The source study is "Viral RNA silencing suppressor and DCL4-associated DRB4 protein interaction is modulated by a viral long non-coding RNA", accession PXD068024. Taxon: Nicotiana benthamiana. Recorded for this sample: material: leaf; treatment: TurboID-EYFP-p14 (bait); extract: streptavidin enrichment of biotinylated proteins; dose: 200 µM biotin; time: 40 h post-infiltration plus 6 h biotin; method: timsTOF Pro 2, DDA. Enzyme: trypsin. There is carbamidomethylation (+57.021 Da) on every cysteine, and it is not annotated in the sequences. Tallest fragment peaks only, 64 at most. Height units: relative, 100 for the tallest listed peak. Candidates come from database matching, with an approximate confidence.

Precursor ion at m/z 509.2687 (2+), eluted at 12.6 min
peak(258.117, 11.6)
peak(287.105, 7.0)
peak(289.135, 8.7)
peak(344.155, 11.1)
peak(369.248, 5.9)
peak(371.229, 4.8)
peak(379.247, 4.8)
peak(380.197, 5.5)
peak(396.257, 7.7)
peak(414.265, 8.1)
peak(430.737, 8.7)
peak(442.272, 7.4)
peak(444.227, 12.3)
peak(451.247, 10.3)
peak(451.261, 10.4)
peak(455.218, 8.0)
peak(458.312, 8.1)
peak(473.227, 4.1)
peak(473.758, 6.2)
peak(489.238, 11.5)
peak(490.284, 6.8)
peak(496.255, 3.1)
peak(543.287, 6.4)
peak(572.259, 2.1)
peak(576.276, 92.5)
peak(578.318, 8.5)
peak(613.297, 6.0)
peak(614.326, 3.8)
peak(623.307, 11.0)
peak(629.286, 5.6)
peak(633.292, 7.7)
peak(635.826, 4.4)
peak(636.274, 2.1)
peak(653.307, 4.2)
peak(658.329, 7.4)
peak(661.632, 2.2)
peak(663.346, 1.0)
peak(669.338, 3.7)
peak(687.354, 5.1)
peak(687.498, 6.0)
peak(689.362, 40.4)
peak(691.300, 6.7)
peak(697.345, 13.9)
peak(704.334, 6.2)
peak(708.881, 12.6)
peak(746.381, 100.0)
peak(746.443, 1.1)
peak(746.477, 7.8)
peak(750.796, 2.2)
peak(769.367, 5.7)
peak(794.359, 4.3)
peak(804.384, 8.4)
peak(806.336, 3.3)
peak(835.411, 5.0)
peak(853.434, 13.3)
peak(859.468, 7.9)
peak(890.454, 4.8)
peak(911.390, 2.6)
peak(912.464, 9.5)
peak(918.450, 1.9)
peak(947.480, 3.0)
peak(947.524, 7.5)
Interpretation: ASLGLSDAQR
Est. probability: 0.99
Next best: nothing close
Calculated monoisotopic mass: 1016.5251 Da | Mass error: -2.2 ppm | Backbone bonds with an ion: 6 of 9 | Precursor neutral mass: 1016.523 Da | Order not shown by the fragments: D7-R10
Assignments:
peak(258.117, 11.6) "unknown"
peak(287.105, 7.0) "unknown"
peak(289.135, 8.7) "unknown"
peak(344.155, 11.1) "unknown"
peak(369.248, 5.9) "unknown"
peak(371.229, 4.8) "internal-SLGL"
peak(379.247, 4.8) "unknown"
peak(380.197, 5.5) "unknown"
peak(396.257, 7.7) "unknown"
peak(414.265, 8.1) "unknown"
peak(430.737, 8.7) "unknown"
peak(442.272, 7.4) "b5"
peak(444.227, 12.3) "unknown"
peak(451.247, 10.3) "unknown"
peak(451.261, 10.4) "unknown"
peak(455.218, 8.0) "unknown"
peak(458.312, 8.1) "unknown"
peak(473.227, 4.1) "unknown"
peak(473.758, 6.2) "y9^2"
peak(489.238, 11.5) "y4"
peak(490.284, 6.8) "unknown"
peak(496.255, 3.1) "unknown"
peak(543.287, 6.4) "unknown"
peak(572.259, 2.1) "unknown"
peak(576.276, 92.5) "y5"
peak(578.318, 8.5) "unknown"
peak(613.297, 6.0) "unknown"
peak(614.326, 3.8) "unknown"
peak(623.307, 11.0) "unknown"
peak(629.286, 5.6) "unknown"
peak(633.292, 7.7) "unknown"
peak(635.826, 4.4) "unknown"
peak(636.274, 2.1) "unknown"
peak(653.307, 4.2) "unknown"
peak(658.329, 7.4) "unknown"
peak(661.632, 2.2) "unknown"
peak(663.346, 1.0) "unknown"
peak(669.338, 3.7) "unknown"
peak(687.354, 5.1) "unknown"
peak(687.498, 6.0) "unknown"
peak(689.362, 40.4) "y6"
peak(691.300, 6.7) "unknown"
peak(697.345, 13.9) "b8-H2O"
peak(704.334, 6.2) "unknown"
peak(708.881, 12.6) "unknown"
peak(746.381, 100.0) "y7"
peak(746.443, 1.1) "unknown"
peak(746.477, 7.8) "unknown"
peak(750.796, 2.2) "unknown"
peak(769.367, 5.7) "unknown"
peak(794.359, 4.3) "unknown"
peak(804.384, 8.4) "unknown"
peak(806.336, 3.3) "unknown"
peak(835.411, 5.0) "unknown"
peak(853.434, 13.3) "unknown"
peak(859.468, 7.9) "y8"
peak(890.454, 4.8) "unknown"
peak(911.390, 2.6) "unknown"
peak(912.464, 9.5) "unknown"
peak(918.450, 1.9) "unknown"
peak(947.480, 3.0) "unknown"
peak(947.524, 7.5) "unknown"